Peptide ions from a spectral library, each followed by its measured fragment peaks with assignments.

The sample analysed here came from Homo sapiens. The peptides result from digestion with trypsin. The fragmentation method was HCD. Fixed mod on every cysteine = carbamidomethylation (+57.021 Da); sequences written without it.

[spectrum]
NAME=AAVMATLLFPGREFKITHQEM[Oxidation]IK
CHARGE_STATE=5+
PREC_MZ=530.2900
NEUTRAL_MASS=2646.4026
Mass | Relative | Annotation
:-: | :-: | :-:
115.088 | 63 | a2
120.082 | 100 | Imm-F
129.103 | 28 | y1-H2O
143.083 | 51 | b2
143.119 | 25 | 
147.114 | 23 | y1
155.119 | 71 | 
175.091 | 36 | int. MA-CO
187.145 | 56 | int. TL-CO
197.130 | 28 | int. TL-H2O
199.182 | 20 | 
203.086 | 23 | int. MA
203.123 | 68 | int. VM-CO
215.140 | 32 | int. TL
231.118 | 31 | int. VM
233.166 | 37 | 
242.151 | 41 | b3
268.167 | 49 | 
286.124 | 22 | 
555.978 | 31 | 
556.312 | 40 | 
577.311 | 100 | y14+++
605.000 | 22 | 
626.334 | 75 | y15+++
664.029 | 55 | y16+++
664.359 | 90 | y16+++ isotope
701.724 | 25 | y17+++
702.057 | 37 | y17+++ isotope
715.394 | 35 | int. PGREFK
735.405 | 30 | y18+++
736.398 | 22 | 
759.087 | 34 | y19+++
801.394 | 24 | y6
833.463 | 45 | y14-CH4SO++
865.462 | 73 | y14++
902.446 | 31 | y7
906.999 | 27 | y15-CH4SO++
938.997 | 36 | y15++
964.041 | 22 | 
995.542 | 24 | y16++
Reliability: 99%

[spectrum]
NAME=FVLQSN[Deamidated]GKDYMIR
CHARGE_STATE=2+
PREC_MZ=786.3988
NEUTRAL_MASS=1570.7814
Mass | Relative | Annotation
:-: | :-: | :-:
120.081 | 2 | Imm-F
155.118 | 2 | 
175.119 | 2 | y1
203.122 | 7 | 
212.104 | 5 | 
219.149 | 6 | a2
231.117 | 4 | 
242.150 | 2 | 
247.144 | 9 | b2
283.140 | 6 | 
360.228 | 2 | b3
378.198 | 4 | 
396.224 | 6 | 
488.290 | 1 | b4
495.294 | 3 | 
513.246 | 2 | 
534.289 | 5 | 
582.309 | 5 | y4
606.788 | 4 | y10++
626.333 | 4 | 
662.868 | 3 | 
663.334 | 18 | y11++
671.870 | 100 | 
697.336 | 2 | y5
712.867 | 2 | y12++
720.392 | 5 | 
737.396 | 3 | 
777.390 | 3 | precursor-H2O++
777.895 | 4 | precursor-H2O++ isotope
848.446 | 7 | 
882.450 | 4 | y7
947.516 | 16 | 
990.494 | 2 | b9
997.478 | 4 | y8
1060.595 | 5 | 
1084.510 | 9 | y9
1131.639 | 3 | 
1212.564 | 4 | y10
1325.670 | 3 | 
1342.737 | 8 | 
Reliability: 99%

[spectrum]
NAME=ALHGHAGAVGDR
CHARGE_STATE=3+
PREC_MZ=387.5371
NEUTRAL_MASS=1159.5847
Mass | Relative | Annotation
:-: | :-: | :-:
110.072 | 32 | Imm-H
157.134 | 49 | a2
175.120 | 41 | y1
195.088 | 36 | 
230.607 | 10 | 
254.947 | 21 | 
266.126 | 21 | int. GHA
272.957 | 24 | 
300.951 | 30 | 
314.137 | 25 | 
314.968 | 23 | 
322.668 | 16 | b7++
326.163 | 20 | y10+++
326.932 | 17 | 
328.945 | 30 | 
332.934 | 9 | 
344.941 | 31 | 
347.169 | 67 | y3
359.952 | 19 | 
360.929 | 24 | 
363.235 | 9 | 
368.874 | 21 | 
368.978 | 34 | 
369.023 | 15 | 
369.936 | 10 | 
370.916 | 42 | 
378.930 | 100 | 
391.698 | 18 | y8++
404.926 | 58 | 
406.937 | 75 | 
420.212 | 9 | y9++
446.238 | 46 | y4
488.740 | 29 | y10++
489.242 | 29 | y10++ isotope
516.269 | 18 | b5
517.275 | 26 | y5
574.297 | 67 | y6
645.331 | 45 | y7
782.387 | 16 | y8
783.401 | 10 | 
Reliability: 99%